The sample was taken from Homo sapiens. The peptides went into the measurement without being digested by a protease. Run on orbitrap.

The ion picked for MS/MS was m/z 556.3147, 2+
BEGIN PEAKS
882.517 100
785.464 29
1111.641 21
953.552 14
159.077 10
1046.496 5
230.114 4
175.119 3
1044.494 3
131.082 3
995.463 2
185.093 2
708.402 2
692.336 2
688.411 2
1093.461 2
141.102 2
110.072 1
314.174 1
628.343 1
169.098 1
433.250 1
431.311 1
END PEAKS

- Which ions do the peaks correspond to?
  y1 at 175.119, y3 at 431.311, y5 at 688.411, y6 at 785.464, y7 at 882.517, y8 at 953.552, b2 at 159.077, b3 at 230.114, y7-NH3^2 at 433.250, a2 at 131.082, int AP-CO at 141.102, int AP at 169.098, int PPQEKK at 708.402

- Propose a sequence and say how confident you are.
  SAAPPQEKKR [0.99]

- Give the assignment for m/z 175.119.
  m/z 175.119: y1, the last residue (R), charge 1+.

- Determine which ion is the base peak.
  The annotation at m/z 882.517 is y7, which stands for the last 7 residues (PPQEKKR), charge 1+.

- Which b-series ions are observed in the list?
  b2 and b3.